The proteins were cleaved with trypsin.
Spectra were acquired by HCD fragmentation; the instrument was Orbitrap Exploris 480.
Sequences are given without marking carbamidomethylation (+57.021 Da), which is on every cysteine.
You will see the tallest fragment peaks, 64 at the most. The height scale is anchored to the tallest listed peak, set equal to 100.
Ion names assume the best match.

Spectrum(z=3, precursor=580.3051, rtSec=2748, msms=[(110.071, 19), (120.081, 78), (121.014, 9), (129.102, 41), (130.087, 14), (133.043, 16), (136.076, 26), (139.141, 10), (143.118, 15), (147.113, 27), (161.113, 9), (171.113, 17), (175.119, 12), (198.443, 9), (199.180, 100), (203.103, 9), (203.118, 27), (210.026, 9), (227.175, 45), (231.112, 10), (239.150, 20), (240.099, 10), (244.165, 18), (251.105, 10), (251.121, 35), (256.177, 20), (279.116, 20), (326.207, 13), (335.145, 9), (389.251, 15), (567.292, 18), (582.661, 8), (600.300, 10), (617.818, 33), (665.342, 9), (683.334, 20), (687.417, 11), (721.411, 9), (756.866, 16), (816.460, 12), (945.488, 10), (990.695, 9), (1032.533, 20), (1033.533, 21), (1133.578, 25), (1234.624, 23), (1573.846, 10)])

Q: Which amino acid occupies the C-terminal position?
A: Lysine, written K.

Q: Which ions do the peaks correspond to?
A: 120.081 is immonium F | 129.102 is y1-H2O | 130.087 is y1-NH3 | 147.113 is y1 | 199.180 is a2 | 203.103 is internal TT | 227.175 is b2 | 251.121 is internal FM-CO | 279.116 is internal FM | 389.251 is y3 | 567.292 is y10++ | 617.818 is y11++ | 683.334 is y12++ | 687.417 is y6 | 756.866 is y13++ | 816.460 is y7 | 945.488 is y8 | 1032.533 is y9 | 1033.533 is y9 M+1 | 1133.578 is y10 | 1234.624 is y11

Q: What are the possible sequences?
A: LLFMTTSEENALNKK (prob. 99%)